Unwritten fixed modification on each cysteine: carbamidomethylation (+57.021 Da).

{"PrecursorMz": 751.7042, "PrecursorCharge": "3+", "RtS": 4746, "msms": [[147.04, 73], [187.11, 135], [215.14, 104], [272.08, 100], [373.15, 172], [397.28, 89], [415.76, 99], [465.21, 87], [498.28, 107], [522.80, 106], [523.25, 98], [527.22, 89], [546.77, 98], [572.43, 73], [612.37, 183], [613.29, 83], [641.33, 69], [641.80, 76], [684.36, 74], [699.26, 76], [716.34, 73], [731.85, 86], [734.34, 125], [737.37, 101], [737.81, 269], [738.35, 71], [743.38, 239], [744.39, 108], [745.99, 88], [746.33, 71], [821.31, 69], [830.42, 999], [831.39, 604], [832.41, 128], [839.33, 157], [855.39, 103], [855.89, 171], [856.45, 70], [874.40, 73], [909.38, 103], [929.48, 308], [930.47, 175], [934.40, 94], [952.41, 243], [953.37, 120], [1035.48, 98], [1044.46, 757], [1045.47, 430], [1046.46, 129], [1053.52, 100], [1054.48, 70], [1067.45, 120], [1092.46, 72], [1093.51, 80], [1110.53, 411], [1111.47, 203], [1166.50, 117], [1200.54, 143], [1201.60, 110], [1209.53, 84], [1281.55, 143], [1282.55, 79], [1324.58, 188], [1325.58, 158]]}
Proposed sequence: no confident match

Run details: Species sampled: Homo sapiens. The digestion used trypsin. Recorded with HCD fragmentation (instrument: Orbitrap Fusion Lumos). Low-resolution MS/MS; allow 0.5 m/z on fragment masses.